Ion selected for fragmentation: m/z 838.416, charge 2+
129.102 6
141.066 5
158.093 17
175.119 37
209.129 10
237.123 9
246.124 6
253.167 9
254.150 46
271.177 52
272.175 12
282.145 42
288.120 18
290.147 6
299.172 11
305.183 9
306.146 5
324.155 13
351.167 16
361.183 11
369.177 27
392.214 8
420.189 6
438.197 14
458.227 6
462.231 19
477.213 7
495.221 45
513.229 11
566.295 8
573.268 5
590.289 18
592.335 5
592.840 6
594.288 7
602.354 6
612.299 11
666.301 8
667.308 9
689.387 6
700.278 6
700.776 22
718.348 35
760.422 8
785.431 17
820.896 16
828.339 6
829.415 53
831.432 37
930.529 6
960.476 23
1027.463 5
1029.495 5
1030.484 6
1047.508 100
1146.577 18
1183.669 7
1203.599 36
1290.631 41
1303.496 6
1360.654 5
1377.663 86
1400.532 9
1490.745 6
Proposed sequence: (cam)-QLSSGVSEIQQTADR (about even)
Fragment assignments: {"1047.508": "y9", "1377.663": "y13", "829.415": "prec-H2O^2", "271.177": "a2", "282.145": "b2-NH3", "1290.631": "y12", "831.432": "y7", "175.119": "y1", "1203.599": "y11", "718.348": "y6", "369.177": "b3-NH3", "960.476": "y8", "462.231": "y4", "1146.577": "y10", "590.289": "y5", "288.120": "int. TAD", "158.093": "a1", "513.229": "b5-NH3", "361.183": "y3", "299.172": "b2", "612.299": "b6-NH3", "1490.745": "y14", "458.227": "int. SEIQ", "1030.484": "y9-NH3", "290.147": "y2", "1029.495": "y9-H2O", "573.268": "y5-NH3"}

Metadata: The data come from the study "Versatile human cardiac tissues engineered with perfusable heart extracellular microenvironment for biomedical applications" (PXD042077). The sample is from Sus scrofa domesticus. Decellularized porcine heart extracellular matrix (HEM) hydrogel, used as a scaffold for engineered human cardiac tissues, was profiled by bottom-up proteomics. The design tests reproducibility across production batches from one donor (A#1–A#3) and across different donor hearts (A, B, C). The sample: material: decellularized heart extracellular matrix hydrogel. Peptides were generated by digestion with trypsin. The measurements used Q Exactive HF as the mass spectrometer and HCD for fragmentation.